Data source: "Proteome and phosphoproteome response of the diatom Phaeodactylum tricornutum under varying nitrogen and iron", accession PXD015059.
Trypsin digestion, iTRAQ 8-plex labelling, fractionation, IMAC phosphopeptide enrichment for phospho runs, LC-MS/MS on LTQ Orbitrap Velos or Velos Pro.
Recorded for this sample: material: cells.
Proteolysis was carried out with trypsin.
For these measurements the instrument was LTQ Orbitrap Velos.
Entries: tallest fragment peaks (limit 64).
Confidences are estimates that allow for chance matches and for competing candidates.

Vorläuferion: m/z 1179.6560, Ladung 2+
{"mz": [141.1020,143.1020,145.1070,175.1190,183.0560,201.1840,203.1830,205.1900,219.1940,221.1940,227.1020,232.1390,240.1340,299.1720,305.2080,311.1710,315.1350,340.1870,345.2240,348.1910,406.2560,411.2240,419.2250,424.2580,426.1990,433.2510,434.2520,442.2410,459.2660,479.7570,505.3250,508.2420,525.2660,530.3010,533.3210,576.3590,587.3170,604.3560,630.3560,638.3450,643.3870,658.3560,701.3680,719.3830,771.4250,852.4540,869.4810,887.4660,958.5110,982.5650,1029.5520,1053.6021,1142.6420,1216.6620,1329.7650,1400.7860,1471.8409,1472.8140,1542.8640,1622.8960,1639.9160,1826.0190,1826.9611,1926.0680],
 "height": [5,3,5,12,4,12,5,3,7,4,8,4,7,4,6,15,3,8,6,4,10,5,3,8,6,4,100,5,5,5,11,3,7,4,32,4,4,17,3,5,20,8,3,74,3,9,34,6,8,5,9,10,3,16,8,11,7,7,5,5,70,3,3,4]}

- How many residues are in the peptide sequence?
  20 residues.

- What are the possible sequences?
  (itraq8)-EVADPAAAIYAIPELANLGR (confident)

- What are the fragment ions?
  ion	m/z
y1	175.12
int(PE)	227.10
y2	232.14
int(PAA)	240.13
int(LAN)	299.17
int(PAAA)	311.17
int(IPE)	340.19
y3	345.22
int(AIY)	348.19
a1	406.26
int(AIPE)	411.22
int(AAIY)	419.23
b1	434.25
y4-17	442.24
y4	459.27
a2	505.33
int(PELAN)	525.27
y5	530.30
b2	533.32
a3	576.36
int(PAAAIY)	587.32
b3	604.36
int(PELANL)	638.35
y6	643.39
b4-18	701.37
b4	719.38
y8-17	852.45
y8	869.48
b6	887.47
b7	958.51
y9	982.57
b8	1029.55
y10	1053.60
b9	1142.64
y11	1216.66
y12	1329.77
y13	1400.79
y14	1471.84
y15	1542.86
y16-17	1622.90
y16	1639.92

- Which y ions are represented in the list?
  y1, y2, y3, y4, y5, y6, y8, y9, y10, y11, y12, y13, y14, y15 and y16.

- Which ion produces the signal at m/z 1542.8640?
  The peak at m/z 1542.8640 is y15: the last 15 residues (AAAIYAIPELANLGR), charge 1+.

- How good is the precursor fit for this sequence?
  The expected m/z is 1179.6522, making the error +3.3 ppm.